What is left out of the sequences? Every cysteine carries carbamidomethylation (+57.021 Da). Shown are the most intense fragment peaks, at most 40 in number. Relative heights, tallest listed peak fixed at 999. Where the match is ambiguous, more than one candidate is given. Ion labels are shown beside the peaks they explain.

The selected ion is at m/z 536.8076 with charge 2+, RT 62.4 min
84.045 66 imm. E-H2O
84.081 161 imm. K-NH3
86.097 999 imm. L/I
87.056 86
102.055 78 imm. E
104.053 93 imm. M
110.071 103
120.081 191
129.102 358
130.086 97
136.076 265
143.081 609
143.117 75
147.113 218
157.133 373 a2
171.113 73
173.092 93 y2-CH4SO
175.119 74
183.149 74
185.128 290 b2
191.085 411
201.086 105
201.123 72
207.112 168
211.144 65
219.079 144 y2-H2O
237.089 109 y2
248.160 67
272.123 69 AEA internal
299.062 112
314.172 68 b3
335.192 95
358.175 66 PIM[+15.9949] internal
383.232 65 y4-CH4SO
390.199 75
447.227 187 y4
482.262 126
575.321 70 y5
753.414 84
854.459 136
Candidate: LAEALKPIM[+15.9949]A
Match confidence: 99%
Not ruled out: none
Modified residues: oxidation on M9 | Chemical formula: C48H85N11O14S | Share of listed intensity explained: 44% | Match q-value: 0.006 | Precursor neutral mass: 1071.601 Da | Order not fixed by the main ion series: L1-A2, A4-L5, P7-I8, M9-A10

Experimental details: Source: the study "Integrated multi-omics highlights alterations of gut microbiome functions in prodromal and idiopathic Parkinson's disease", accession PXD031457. Proteolytic enzyme: trypsin. MS instrument: Q Exactive HF.